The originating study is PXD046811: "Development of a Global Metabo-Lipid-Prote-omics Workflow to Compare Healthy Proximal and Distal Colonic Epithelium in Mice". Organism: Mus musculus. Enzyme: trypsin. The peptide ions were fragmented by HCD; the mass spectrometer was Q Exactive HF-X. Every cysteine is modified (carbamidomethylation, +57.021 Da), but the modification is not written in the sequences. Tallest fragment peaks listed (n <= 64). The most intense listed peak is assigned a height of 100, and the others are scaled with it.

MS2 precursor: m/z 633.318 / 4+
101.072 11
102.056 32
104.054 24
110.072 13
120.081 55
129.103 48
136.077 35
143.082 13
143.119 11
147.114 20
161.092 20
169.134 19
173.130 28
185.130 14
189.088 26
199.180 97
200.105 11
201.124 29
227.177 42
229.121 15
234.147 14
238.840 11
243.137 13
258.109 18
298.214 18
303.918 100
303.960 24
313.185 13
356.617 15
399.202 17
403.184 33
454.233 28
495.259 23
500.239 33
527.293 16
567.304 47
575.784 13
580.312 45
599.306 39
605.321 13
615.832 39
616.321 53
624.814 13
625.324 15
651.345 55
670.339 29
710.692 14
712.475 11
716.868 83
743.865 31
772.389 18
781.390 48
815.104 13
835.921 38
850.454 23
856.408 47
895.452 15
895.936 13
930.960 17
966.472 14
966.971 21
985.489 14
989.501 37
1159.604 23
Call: TSVDPVAADLEMAAGLSDIFKHDK
Confidence in the match: 99%
Modified residues: none
Formula: C110H176N28O38S
Explained intensity: 59%
Cleavages seen: 16 of 23
From protein: Coiled-coil domain-containing protein 127 (Ccdc127, Q3TC33)
Position in protein: 194-217
Neutral mass: 2529.243 Da
Interpreted peaks:
716.868 y13 2+
651.345 y12 2+
120.081 immonium F
129.103 y1-H2O
781.390 y14 2+
856.408 b9
580.312 y10 2+
615.832 y11 2+
599.306 b6
989.501 y8
403.184 b4
500.239 b5
102.056 immonium E
201.124 internal LS
670.339 b7
173.130 internal LS-CO
454.233 internal PVAAD
189.088 b2
104.054 immonium M
1159.604 y10
495.259 y8 2+
966.971 y18 2+ 13C
161.092 a2
147.114 y1
258.109 internal AAD
772.389 y14-H2O 2+
930.960 y17 2+
399.202 y3
527.293 y4
895.452 y16 2+
229.121 internal DL
966.472 y18 2+
143.082 internal AA
243.137 internal LE
110.072 immonium H
200.105 y3 2+